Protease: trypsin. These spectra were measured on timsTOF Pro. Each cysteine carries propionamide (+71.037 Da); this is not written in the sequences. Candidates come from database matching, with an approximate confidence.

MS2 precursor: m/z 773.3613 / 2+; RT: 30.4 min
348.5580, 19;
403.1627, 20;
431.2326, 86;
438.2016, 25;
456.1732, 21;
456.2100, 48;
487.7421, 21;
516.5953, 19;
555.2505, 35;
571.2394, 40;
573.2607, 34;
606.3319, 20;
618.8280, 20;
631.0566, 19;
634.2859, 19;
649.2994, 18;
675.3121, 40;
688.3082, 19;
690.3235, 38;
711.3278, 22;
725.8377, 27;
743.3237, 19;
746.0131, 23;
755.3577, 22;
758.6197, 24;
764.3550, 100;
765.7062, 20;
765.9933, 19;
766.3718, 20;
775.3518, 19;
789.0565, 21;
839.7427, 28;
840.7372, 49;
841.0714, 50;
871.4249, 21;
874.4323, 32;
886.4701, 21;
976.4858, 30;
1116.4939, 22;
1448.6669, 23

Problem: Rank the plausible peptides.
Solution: PAGTEDTAKEDAANR (prob. 99%)

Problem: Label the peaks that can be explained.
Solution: 764.3550 = parent-H2O++, 431.2326 = y4, 456.2100 = b5, 675.3121 = y6, 571.2394 = b6, 874.4323 = y8, 438.2016 = b5-H2O, 1448.6669 = y14, 871.4249 = b9, 743.3237 = b8

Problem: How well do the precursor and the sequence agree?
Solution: By calculation the m/z is 773.3606, which means an error of +0.9 ppm.